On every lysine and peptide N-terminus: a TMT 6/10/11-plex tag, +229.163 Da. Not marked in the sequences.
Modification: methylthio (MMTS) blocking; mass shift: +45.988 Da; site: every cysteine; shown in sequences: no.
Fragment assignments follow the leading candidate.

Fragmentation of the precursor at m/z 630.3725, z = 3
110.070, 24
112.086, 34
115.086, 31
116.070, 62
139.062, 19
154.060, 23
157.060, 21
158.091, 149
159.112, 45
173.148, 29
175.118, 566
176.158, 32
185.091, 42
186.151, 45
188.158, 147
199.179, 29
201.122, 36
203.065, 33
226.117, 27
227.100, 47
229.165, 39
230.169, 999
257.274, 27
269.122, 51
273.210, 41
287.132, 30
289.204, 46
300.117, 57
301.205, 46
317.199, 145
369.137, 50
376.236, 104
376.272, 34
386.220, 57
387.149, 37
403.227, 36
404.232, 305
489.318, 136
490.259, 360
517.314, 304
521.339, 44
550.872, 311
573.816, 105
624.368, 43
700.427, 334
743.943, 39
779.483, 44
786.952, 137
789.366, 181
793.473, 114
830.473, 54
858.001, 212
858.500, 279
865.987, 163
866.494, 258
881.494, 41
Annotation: 175.118 [y1], 403.227 [y3], 490.259 [y4], 789.366 [y7], 573.816 [y8²⁺], 786.952 [y12²⁺], 317.199 [b1], 404.232 [b2], 517.314 [b3], 550.872 [b6²⁺], 700.427 [b9²⁺], 743.943 [b10²⁺], 793.473 [b11²⁺], 858.001 [b12²⁺], 158.091 [y1-NH3], 287.132 [y2-NH3], 386.220 [b2-H2O], 289.204 [a1], 376.236 [a2], 489.318 [a3], 624.368 [precursor-H2O³⁺], 185.091 [internal PS], 201.122 [internal SI], 203.065 [internal SD], 300.117 [internal PSD], 387.149 [internal PSDS], 112.086 [imm R-NH3], 230.169 [tag ion], 858.500 [b12²⁺ iso1]
Top hit: SSILIKPSDSVER (confident, 99%)
Modified residues: only the fixed ones | Molecular formula: C77[13C]8H147N19[15N]2O26 | Calculated monoisotopic mass: 1888.1035 Da | Precursor mass error: -4.2 ppm | Backbone bonds with an ion: 9 of 12 | Protein: Leucine zipper protein 1 (Luzp1, Q9ESV1) | Protein positions: 878-890 | Taxon: Rattus norvegicus | Neutral mass: 1888.096 Da

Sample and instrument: Species in the dataset: Mus musculus and Rattus norvegicus. The sample was digested using trypsin. Mass spectrometer: Q Exactive HF.